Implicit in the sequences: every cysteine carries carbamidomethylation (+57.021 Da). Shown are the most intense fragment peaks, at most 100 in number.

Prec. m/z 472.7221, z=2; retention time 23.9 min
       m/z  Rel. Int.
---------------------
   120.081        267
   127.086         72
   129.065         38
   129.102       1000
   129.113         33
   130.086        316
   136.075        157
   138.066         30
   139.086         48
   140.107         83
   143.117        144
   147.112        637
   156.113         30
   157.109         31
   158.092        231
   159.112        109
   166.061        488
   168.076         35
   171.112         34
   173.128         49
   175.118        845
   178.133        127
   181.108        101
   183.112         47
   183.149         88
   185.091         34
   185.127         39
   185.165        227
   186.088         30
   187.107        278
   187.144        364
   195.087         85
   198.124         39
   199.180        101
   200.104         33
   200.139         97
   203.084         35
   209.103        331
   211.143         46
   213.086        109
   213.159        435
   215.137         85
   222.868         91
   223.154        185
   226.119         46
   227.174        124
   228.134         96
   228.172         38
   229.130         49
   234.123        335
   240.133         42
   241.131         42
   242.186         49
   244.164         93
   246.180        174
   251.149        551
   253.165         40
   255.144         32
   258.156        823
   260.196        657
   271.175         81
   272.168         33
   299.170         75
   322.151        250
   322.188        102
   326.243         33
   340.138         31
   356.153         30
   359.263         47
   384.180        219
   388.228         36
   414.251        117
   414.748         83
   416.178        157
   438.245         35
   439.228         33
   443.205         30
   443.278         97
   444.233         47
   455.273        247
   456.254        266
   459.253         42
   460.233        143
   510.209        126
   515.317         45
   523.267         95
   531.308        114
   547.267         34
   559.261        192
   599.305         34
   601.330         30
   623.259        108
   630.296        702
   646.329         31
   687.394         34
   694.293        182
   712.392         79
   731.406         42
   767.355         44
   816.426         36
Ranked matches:
  IHAWDM(ox)R | probable
Modifications: oxidation on M6 | Precursor mass error: -4.0 ppm | Matched intensity: 31% | Backbone bonds with an ion: 5 of 6 | Source protein: Thimet oligopeptidase (Thop1, Q8C1A5) | Protein's organism: Mus musculus | Precursor neutral mass: 943.430 Da | Order taken from the database: W4-D5
Peaks accounted for: 129.11 (imm R) | 157.11 (y1-H2O+) | 158.09 (y1-NH3+) | 175.12 (y1+) | 223.15 (a2+) | 251.15 (b2+) | 258.16 (y2-CH4SO+) | 322.15 (y2+) | 322.19 (b3+) | 384.18 (y6-CH4SO++) | 416.18 (y6++) | 559.26 (y4-CH4SO+) | 623.26 (y4+) | 630.30 (y5-CH4SO+) | 694.29 (y5+) | 767.36 (y6-CH4SO+)

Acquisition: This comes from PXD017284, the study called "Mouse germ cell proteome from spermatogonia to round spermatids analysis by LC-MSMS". Species: Mus musculus. The sample: material: male germ cells; fraction: fraction 3. Proteolysis was carried out with trypsin. Acquisition: HCD on Q Exactive HF.